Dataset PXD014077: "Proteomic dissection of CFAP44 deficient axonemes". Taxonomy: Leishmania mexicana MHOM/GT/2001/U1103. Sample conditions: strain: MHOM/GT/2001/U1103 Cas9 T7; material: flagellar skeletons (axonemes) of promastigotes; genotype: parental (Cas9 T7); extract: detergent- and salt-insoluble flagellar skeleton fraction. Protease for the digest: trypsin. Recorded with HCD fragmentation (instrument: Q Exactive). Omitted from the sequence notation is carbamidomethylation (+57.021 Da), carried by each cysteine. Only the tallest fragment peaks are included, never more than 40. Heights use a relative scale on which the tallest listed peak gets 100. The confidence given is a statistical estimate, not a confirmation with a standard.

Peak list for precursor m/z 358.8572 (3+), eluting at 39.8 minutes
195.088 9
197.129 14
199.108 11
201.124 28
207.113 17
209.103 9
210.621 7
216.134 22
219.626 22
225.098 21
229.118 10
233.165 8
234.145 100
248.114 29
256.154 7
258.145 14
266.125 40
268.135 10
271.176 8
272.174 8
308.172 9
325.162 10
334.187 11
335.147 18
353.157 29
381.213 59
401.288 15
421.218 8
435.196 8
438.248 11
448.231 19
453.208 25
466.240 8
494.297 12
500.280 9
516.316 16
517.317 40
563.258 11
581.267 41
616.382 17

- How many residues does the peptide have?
  Number of residues: 10.

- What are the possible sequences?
  - GAHSLDLFSK | 99%

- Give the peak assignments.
  234.145 → y2
381.213 → y3
581.267 → b6
266.125 → b3
248.114 → b3-H2O
353.157 → b4
201.124 → internal SL
453.208 → internal HSLD
216.134 → y2-H2O
225.098 → internal HS
448.231 → b5-H2O
335.147 → b4-H2O
494.297 → y4
563.258 → b6-H2O
438.248 → a5
229.118 → internal LD
325.162 → a4
209.103 → internal AH
466.240 → b5
421.218 → b8++

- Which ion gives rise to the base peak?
  You are looking at y2 at m/z 234.145, which corresponds to the last 2 residues (SK), charge 1+.

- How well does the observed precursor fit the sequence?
  theoretical_mz=358.8575; error=-0.7 ppm.